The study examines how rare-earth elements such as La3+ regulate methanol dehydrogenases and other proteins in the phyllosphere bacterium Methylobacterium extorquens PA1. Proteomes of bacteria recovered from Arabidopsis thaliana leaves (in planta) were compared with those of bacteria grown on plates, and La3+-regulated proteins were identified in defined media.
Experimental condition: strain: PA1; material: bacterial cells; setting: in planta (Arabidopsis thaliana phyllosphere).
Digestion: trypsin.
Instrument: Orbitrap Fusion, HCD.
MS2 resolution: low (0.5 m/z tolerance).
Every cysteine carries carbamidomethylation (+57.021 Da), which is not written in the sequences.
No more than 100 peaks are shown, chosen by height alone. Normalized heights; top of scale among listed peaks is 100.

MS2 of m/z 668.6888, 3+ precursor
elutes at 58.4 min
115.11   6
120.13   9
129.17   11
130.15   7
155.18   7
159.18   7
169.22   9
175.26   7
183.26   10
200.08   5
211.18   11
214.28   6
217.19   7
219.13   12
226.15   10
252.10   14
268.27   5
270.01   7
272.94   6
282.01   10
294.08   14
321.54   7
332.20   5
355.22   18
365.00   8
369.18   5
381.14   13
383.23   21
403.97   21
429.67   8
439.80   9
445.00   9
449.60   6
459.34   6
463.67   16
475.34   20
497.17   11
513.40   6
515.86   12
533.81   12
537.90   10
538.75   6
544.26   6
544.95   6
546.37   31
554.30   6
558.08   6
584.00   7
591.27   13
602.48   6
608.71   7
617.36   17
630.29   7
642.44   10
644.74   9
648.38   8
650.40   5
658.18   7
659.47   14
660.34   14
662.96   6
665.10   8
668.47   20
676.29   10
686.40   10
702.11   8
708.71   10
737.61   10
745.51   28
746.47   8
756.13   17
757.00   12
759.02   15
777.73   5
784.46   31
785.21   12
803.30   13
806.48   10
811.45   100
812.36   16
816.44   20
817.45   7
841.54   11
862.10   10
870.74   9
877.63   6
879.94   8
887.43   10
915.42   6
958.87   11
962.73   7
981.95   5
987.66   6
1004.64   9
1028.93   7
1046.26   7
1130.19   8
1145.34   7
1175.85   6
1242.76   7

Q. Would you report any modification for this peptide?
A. No, there is none to report.

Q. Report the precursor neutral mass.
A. It is 2003.045 Da, since (m/z − 1.00728) × 3 gives that value.

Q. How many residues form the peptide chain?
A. The peptide is 21 residues long.

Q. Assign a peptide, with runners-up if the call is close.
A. {"ATPLPPVSPAEQAQAAASAAR": 0.99}

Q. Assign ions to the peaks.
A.
ion	m/z
y1	175.26
y3++	159.18
y5	475.34
y6	546.37
y7	617.36
y8	745.51
y9	816.44
y14++	665.10
y17++	811.45
b4	383.23
b7	676.29
b19++	879.94
b2-H2O	155.18
b3-H2O	252.10
a4	355.22
a7	648.38
y8 M+1	746.47
y9 M+1	817.45

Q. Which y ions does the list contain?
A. y1, y3, y5, y6, y7, y8, y9, y14 and y17.